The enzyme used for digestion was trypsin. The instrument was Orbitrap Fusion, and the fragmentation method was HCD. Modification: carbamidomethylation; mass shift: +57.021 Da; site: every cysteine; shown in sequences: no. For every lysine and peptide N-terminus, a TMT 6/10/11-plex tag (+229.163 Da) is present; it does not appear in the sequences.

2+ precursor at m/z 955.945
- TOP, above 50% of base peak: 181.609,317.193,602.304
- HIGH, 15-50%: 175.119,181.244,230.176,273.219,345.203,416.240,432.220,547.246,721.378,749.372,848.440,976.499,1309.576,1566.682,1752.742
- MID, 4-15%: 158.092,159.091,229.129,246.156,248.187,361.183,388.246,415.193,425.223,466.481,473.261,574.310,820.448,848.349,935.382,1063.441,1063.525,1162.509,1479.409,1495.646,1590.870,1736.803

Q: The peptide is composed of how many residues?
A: A total of 15 residues.

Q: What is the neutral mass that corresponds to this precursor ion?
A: Neutral mass = 2 × (m/z − 1.00728) = 1909.875 Da.

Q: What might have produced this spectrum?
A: DAGEFVQSWDDDAAR (confidence 99%)

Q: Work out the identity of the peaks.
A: [(158.092, "y1-NH3"), (159.091, "imm(W)"), (175.119, "y1"), (229.129, "y2-NH3"), (246.156, "y2"), (317.193, "y3"), (345.203, "b1"), (388.246, "a2"), (415.193, "y4-NH3"), (416.240, "b2"), (432.220, "y4"), (473.261, "b3"), (547.246, "y5"), (602.304, "b4"), (749.372, "b5"), (848.349, "y7"), (848.440, "b6"), (935.382, "y8"), (976.499, "b7"), (1063.441, "y9"), (1063.525, "b8"), (1162.509, "y10"), (1309.576, "y11"), (1495.646, "y13"), (1566.682, "y14")]